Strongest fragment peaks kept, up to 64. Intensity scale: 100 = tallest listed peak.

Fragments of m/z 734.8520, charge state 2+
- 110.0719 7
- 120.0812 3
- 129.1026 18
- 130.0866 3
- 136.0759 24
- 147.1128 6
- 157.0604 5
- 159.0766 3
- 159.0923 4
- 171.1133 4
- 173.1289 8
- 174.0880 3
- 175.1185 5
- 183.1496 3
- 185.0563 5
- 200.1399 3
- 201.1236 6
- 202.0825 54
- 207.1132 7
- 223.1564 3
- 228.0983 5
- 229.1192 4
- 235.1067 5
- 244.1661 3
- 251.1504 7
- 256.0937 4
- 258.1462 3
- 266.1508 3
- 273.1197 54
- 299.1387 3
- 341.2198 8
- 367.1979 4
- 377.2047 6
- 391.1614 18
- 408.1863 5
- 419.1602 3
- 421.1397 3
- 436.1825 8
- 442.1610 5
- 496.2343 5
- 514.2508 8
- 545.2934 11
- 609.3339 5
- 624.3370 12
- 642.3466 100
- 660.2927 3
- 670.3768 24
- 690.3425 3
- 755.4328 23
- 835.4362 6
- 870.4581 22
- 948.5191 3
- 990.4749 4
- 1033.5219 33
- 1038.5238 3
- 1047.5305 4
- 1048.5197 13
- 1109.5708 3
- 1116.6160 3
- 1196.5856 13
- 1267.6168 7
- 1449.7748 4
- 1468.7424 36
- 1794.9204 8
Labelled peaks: [(147.1128, "y1"), (377.2047, "y3"), (545.2934, "y5"), (642.3466, "y6"), (755.4328, "y7"), (870.4581, "y8"), (1033.5219, "y9"), (1196.5856, "y10"), (1267.6168, "y11"), (202.0825, "b2"), (273.1197, "b3"), (436.1825, "b4"), (129.1026, "y1-H2O"), (130.0866, "y1-NH3"), (258.1462, "y2-H2O"), (624.3370, "y6-H2O"), (185.0563, "b2-NH3"), (256.0937, "b3-NH3"), (419.1602, "b4-NH3"), (174.0880, "a2"), (408.1863, "a4"), (201.1236, "internal DL-CO"), (207.1132, "internal AY-CO"), (229.1192, "internal DL"), (235.1067, "internal AY"), (266.1508, "internal PPA"), (367.1979, "internal PPAT"), (442.1610, "internal YYD"), (136.0759, "imm. Y")]
Top candidate: SNAYYDLPPATEK [very strong]
Modified residues: none | Theoretical neutral mass: 1467.6882 Da | Precursor mass error: +0.9 ppm | Matched intensity: 66% | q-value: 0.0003 | From protein: NmrA-like domain-containing protein (SMACR_03511, A0A8S8ZJ96) | Neutral mass: 1467.689 Da

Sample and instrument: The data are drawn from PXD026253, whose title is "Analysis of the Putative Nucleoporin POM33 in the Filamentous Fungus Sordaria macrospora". Taxonomy: Sordaria macrospora. Mycelium grown 3 d in liquid BMM; anti-TagRFP-T immunoprecipitation on Protein G Dynabeads; SDS-PAGE, lanes cut into 4 pieces, tryptic in-gel digestion, C18 StageTips; nanoLC C18 94 min gradient, Q Exactive HF, top10 HCD DDA; MaxQuant LFQ. Conditions of this sample: material: mycelium; medium: biomalt maize medium (BMM), liquid; time: 3 days growth; extract: anti-TagRFP-T pulldown, in-gel tryptic digest. Enzymatic digestion was performed using trypsin. Recorded on Q Exactive HF. These are deconvoluted peaks, so an ion of higher charge, the precursor included, can appear at its 1+ m/z.